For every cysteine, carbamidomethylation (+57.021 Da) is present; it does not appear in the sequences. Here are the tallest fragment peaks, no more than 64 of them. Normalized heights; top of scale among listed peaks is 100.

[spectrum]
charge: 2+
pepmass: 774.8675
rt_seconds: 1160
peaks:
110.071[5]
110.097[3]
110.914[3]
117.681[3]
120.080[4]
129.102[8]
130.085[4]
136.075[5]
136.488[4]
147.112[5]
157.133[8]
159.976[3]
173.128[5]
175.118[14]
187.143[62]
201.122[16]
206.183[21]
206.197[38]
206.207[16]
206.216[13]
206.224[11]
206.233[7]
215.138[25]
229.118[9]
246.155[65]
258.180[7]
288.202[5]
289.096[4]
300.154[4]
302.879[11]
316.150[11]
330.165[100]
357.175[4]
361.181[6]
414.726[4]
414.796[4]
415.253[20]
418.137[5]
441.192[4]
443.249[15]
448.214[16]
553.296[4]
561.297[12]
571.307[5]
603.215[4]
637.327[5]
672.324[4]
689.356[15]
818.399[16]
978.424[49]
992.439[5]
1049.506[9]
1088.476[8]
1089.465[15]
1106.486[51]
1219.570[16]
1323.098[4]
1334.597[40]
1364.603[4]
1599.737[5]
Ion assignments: no ion series assigned
Shortlist: no peptide assigned

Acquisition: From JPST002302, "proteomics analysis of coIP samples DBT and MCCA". Sample: Mus musculus. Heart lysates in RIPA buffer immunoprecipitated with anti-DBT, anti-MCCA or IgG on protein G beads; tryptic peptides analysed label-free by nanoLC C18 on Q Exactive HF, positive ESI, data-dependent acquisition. Proteolysis: trypsin. The method of fragmentation was HCD.